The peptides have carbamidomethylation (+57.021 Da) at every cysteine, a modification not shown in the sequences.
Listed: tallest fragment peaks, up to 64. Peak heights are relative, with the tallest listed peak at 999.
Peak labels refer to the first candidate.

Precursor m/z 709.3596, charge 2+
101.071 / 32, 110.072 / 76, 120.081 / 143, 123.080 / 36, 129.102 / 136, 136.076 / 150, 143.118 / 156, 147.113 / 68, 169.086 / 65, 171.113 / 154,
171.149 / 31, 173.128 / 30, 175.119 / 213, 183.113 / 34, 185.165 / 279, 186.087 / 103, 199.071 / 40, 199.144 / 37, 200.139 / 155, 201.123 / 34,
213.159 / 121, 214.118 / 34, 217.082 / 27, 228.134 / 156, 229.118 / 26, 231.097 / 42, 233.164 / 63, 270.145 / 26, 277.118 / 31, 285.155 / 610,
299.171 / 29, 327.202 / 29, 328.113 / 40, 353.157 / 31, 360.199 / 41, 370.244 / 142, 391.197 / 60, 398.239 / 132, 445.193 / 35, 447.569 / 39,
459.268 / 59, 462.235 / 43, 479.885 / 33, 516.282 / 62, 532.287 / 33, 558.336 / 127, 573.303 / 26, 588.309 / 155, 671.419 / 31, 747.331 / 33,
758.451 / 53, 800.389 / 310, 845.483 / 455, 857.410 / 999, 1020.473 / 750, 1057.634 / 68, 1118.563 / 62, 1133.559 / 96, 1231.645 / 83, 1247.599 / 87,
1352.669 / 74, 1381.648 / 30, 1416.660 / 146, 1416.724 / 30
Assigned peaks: y1 +R at 175.119, y5 at 588.309, y7 +PD at 800.389, y8 +G at 857.410, y9 +Y at 1020.473, y10 +L at 1133.559, y11 +N at 1247.599, b2 +AV at 171.113, b3 +N at 285.155, b4 +L at 398.239, a2 at 143.118, a4 at 370.244, NL-CO internal at 200.139, VN internal at 214.118, NL internal at 228.134, AQV internal at 299.171, VNL internal at 327.202, NLY internal at 391.197, Q immonium at 101.071, Y immonium at 136.076
Candidate: AVNLYGPDAQVDR
ID confidence: 99%
Modifications: none | Chemical formula: C61H96N18O21 | Calculated monoisotopic mass: 1416.6997 Da | Mass error: +3.5 ppm | Explained intensity: 59% | Bonds covered: 7 of 12 | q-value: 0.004 | Taxon: Homo sapiens

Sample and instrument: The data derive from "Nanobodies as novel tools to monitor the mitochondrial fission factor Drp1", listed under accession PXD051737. The sample was sourced from Homo sapiens. The sample: strain: U2OS; material: cell lysate pull-down (bound fraction); extract: nanotrap immunoprecipitation. The proteins had been digested by trypsin. Recorded on Q Exactive HF. Fragment peaks have been charge-reduced to 1+ wherever their charge could be determined.